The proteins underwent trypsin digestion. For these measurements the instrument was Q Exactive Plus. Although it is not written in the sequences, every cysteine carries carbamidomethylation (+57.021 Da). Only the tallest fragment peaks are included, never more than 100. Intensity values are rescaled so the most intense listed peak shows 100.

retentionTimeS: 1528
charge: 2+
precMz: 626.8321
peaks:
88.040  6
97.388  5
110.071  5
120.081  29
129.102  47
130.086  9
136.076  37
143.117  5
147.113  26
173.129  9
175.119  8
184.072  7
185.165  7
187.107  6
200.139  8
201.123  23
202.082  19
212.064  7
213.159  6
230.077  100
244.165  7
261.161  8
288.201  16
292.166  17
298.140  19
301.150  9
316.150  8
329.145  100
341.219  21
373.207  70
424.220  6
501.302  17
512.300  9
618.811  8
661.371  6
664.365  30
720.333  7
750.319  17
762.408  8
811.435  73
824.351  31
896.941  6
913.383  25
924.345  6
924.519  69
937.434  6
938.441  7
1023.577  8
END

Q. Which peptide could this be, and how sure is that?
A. NDVLFYKPEK (very high)

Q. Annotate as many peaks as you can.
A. 230.077 b2 | 329.145 b3 | 811.435 y6 | 373.207 y3 | 924.519 y7 | 129.102 y1-H2O | 136.076 imm Y | 664.365 y5 | 120.081 imm F | 147.113 y1 | 202.082 a2 | 292.166 YK internal | 501.302 y4 | 130.086 y1-NH3 | 301.150 a3 | 512.300 y8++ | 1023.577 y8 | 261.161 LF internal | 185.165 VL-CO internal | 212.064 b2-H2O | 88.040 imm D | 213.159 VL internal | 424.220 b4-H2O